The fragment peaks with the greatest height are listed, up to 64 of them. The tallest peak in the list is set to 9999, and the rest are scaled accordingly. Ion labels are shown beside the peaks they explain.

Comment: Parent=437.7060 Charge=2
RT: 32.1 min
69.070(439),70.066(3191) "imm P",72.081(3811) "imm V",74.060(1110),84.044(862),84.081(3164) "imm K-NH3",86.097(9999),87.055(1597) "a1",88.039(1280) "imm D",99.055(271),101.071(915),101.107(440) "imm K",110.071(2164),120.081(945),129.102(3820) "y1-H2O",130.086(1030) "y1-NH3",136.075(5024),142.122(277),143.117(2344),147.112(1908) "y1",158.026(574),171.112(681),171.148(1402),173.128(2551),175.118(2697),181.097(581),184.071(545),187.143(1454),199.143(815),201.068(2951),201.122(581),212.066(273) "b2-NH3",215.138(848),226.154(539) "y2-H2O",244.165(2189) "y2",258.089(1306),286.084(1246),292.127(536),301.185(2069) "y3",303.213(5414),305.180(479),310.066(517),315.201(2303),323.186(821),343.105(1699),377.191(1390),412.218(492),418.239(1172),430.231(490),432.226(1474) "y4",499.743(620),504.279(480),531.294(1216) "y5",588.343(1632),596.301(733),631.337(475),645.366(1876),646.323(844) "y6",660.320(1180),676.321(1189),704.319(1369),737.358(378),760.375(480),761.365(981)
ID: NNDVMGPK [99%]
Calculated mass: 873.4015 Da | Precursor error: -4.6 ppm | Bond coverage: 6 of 7 | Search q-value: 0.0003 | Taxon: Saccharomyces cerevisiae | Residues the ladder does not order: none
Probably co-isolated: ITTEDPAK/2 at m/z 437.73, with b2 215.14, y3 315.20, y4 430.23, y6 660.32, y7 761.37

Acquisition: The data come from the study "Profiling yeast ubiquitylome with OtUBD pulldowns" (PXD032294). The biological source of the sample is Saccharomyces cerevisiae. Proteolysis: trypsin. Which instrument? Q Exactive.